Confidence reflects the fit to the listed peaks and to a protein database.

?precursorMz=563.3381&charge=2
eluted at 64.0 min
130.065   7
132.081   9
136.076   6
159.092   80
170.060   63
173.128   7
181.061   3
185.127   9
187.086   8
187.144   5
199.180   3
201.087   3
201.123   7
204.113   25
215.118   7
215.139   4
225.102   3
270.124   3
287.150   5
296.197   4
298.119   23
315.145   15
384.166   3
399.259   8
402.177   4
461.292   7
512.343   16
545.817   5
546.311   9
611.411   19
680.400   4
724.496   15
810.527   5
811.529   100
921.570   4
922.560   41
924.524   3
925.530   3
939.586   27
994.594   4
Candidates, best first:
* WQSLVLTIR(+10.01) - firm, 99%
Mods: a heavy SILAC label on R9; Chemical formula: C46[13C]6H86N10[15N]4O13; Calculated monoisotopic mass: 1124.6581 Da; Precursor mass error: +3.1 ppm; Matched intensity: 70%; Backbone bonds with an ion: 7 of 8; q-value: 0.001; Observed mass: 1124.662 Da
Labelled peaks: 811.529 y7, 159.092 Imm-W, 922.560 y8-NH3, 939.586 y8, 298.119 b2-NH3, 611.411 y5, 512.343 y4, 724.496 y6, 315.145 b2, 185.127 y1, 399.259 y3, 461.292 y8-H2O²⁺, 173.128 int SL-CO, 201.123 int SL, 287.150 a2, 187.144 int LT-CO, 215.139 int LT, 921.570 y8-H2O, 402.177 b3, 925.530 b8-NH3 isotope, 924.524 b8-NH3, 384.166 b3-H2O

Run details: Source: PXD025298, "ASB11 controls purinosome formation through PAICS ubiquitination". The specimen is from Homo sapiens. Sample conditions: material: kidney cells; treatment: proteasome inhibitor MG132; dose: 1 mM; time: 16 hours; medium: SILAC DMEM with 10% dialyzed fetal bovine serum; extract: K-ε-GG ubiquitin remnant peptide enrichment; method: SILAC (heavy Arg10/Lys6 vs light), Orbitrap Elite; silac mix: ASB11 overexpression (heavy) vs empty vector (light). Peptides were generated by digestion with trypsin. Tandem mass spectra were obtained by HCD.